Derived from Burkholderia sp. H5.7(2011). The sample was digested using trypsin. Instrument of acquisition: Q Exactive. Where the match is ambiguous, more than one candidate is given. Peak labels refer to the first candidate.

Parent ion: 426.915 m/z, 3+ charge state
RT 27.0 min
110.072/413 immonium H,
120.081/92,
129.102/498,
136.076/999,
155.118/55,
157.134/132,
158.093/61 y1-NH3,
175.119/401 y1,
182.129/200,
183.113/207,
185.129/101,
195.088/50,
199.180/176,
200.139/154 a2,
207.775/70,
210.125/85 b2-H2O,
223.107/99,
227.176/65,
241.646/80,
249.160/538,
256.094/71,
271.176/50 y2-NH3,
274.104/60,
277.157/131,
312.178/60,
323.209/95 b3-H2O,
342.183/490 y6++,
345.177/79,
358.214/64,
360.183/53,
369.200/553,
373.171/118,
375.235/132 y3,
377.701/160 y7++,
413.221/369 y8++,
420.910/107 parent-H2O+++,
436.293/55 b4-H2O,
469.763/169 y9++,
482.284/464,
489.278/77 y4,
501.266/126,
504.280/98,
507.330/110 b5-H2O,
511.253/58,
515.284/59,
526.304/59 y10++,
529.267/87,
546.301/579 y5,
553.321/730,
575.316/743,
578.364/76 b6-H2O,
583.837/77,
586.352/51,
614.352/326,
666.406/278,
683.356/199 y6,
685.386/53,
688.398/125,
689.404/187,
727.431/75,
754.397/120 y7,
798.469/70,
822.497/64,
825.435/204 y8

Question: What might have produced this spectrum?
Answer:
- QVLIAAHGNSLR 99%
Further peaks fit a co-eluting peptide: IKDTGVIALGHR [z=3] - y2 312.18, y3 369.20, y4 482.28, b5 515.28, y5 553.32, b6 614.35, y6 666.41, b7 727.43, b8 798.47, y8 822.50